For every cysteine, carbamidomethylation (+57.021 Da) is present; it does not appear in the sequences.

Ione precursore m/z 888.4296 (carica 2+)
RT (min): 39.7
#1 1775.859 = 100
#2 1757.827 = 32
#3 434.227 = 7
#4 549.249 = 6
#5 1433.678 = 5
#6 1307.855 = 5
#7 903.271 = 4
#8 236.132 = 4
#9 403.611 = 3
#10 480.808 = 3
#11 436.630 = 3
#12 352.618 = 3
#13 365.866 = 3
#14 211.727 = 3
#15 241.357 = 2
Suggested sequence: QQSSDRAQQVVDATDK - 60%
Observed mass: 1774.845 Da
Peak assignments: {"y4+": 434.227, "y5+": 549.249, "p+": 1775.859}

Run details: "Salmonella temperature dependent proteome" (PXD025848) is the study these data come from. Derived from Salmonella enterica subsp. enterica serovar Typhimurium str. 14028S. Experimental condition: strain: 14028s (NCTC 12023); genotype: wild type; material: whole cell lysate; treatment: growth temperature 20 °C; medium: LB medium. The proteins underwent trypsin digestion. The peptides were measured on Q Exactive.